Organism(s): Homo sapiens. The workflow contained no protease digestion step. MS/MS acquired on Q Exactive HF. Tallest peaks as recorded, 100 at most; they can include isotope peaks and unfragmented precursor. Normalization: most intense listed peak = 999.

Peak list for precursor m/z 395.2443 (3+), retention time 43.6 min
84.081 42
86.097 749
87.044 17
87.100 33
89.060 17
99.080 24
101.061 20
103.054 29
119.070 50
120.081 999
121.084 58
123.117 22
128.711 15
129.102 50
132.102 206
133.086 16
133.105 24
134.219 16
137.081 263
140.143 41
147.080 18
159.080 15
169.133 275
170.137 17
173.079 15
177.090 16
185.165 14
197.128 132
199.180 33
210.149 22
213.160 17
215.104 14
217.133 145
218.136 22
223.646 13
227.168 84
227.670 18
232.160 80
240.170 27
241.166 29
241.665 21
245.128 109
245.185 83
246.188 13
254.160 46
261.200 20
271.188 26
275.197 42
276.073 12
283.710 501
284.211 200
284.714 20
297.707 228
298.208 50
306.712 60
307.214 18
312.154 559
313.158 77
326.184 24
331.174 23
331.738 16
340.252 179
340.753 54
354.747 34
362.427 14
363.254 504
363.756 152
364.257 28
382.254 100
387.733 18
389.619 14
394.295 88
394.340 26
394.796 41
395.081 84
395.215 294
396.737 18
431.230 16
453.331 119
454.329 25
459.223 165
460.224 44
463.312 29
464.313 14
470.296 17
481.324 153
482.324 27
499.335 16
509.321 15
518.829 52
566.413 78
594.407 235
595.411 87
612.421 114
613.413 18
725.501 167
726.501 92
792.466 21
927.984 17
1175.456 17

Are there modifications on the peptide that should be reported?
Nope.

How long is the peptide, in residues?
10 amino acid residues.

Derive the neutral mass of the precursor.
Taking the proton mass 1.00728 off the m/z and then multiplying by 3 gives 1182.711 Da.

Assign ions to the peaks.
- 84.081: immonium K-NH3
- 86.097: immonium L/I
- 87.100: immonium L/I isotope
- 120.081: immonium F
- 121.084: immonium F isotope
- 132.102: y1
- 133.105: y1 isotope
- 169.133: internal PV-CO
- 170.137: internal PV-CO isotope
- 185.165: internal VL-CO
- 197.128: internal PV
- 213.160: internal VL
- 215.104: internal VD
- 217.133: a2
- 218.136: a2 isotope
- 245.128: b2
- 245.185: y2
- 246.188: y2 isotope
- 254.160: internal PR
- 312.154: internal PVD
- 313.158: internal PVD isotope
- 326.184: b3-H2O
- 363.254: y6^2+
- 363.756: y6^2+ isotope
- 364.257: y6^2+ 2nd isotope
- 382.254: internal PRK
- 431.230: a4
- 459.223: b4
- 460.224: b4 isotope
- 481.324: internal PRKV
- 482.324: internal PRKV isotope
- 518.829: y9^2+
- 594.407: internal PRKVL
- 595.411: internal PRKVL isotope
- 725.501: y6
- 726.501: y6 isotope

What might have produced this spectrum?
FPVDPRKVLI, 0.98